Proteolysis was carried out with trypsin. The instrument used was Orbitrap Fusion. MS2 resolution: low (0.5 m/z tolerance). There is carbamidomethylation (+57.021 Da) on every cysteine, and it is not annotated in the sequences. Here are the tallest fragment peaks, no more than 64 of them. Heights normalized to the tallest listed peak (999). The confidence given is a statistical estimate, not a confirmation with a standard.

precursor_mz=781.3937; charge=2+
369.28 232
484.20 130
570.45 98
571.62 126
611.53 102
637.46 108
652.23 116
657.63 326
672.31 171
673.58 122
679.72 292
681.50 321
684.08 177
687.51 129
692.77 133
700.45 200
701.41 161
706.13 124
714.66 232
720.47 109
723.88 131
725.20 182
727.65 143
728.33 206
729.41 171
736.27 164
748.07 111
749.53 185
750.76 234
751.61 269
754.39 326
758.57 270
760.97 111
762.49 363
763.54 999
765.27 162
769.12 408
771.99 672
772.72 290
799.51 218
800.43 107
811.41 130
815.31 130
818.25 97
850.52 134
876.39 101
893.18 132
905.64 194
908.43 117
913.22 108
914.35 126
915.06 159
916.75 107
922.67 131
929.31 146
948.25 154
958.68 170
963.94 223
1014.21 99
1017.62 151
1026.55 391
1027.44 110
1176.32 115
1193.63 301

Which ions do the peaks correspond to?
369.28 y3 +PPR
570.45 y5 +SN
657.63 y6 +S
728.33 y7 +A
799.51 y8 +A
1026.55 y11 +GVA
687.51 y14 2+ +AYL
763.54 b8
905.64 b10 +AA
1193.63 b13 +SSN
771.99 prec-H2O 2+
800.43 y8 iso1
1027.44 y11 iso1

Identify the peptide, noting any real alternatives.
1. MGAYLGVAAASSNPPR 99%

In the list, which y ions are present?
y3, y5, y6, y7, y8, y11 and y14.

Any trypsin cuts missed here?
The peptide contains none.